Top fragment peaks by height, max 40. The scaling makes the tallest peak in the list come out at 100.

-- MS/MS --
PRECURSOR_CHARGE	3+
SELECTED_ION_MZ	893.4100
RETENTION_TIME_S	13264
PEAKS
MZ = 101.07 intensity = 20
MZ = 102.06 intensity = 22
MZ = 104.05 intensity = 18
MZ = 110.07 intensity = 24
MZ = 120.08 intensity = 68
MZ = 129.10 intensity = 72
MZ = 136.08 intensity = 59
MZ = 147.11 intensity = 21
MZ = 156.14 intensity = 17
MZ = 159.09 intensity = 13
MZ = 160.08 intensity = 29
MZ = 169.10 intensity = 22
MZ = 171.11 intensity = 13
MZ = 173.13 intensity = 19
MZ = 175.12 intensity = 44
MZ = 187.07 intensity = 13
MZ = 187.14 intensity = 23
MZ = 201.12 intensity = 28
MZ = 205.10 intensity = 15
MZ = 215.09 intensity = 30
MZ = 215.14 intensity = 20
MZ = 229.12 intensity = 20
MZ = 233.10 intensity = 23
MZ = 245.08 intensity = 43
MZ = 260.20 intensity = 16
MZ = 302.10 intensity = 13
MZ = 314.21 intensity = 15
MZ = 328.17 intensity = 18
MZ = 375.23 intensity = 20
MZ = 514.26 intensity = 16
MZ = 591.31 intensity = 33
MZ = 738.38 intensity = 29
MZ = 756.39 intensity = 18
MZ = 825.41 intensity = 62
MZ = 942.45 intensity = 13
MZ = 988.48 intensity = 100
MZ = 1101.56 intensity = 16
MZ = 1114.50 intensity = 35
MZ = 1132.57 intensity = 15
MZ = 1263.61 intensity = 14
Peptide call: [+42.0106]-MVM[+15.9949]ISLEGEDGLDEIYSFSESLR 65% / [+42.0106]-M[+15.9949]VMISLEGEDGLDEIYSFSESLR 20%
The fragments leave the site open.
Organism: Homo sapiens | Neutral mass: 2677.208 Da
What each peak is (top candidate): 102.06 imm(E), 104.05 imm(M), 120.08 imm(F), 136.08 imm(Y), 171.11 internal GL, 173.13 internal IS-CO, 175.12 y1+, 187.07 internal EG, 201.12 internal IS, 229.12 internal LD, 245.08 internal ED, 302.10 internal GED, 314.21 internal ISL, 375.23 y3+, 591.31 y5+, 738.38 y6+, 825.41 y7+, 988.48 y8+, 1101.56 y9+

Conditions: Material from Homo sapiens was analysed. Recorded for this sample: material: peripheral blood mononuclear cells; treatment: untreated control; extract: cytoplasmic proteins; method: LC-MS/MS, Q Exactive. Digestion enzyme: trypsin. Fragmentation technique: HCD.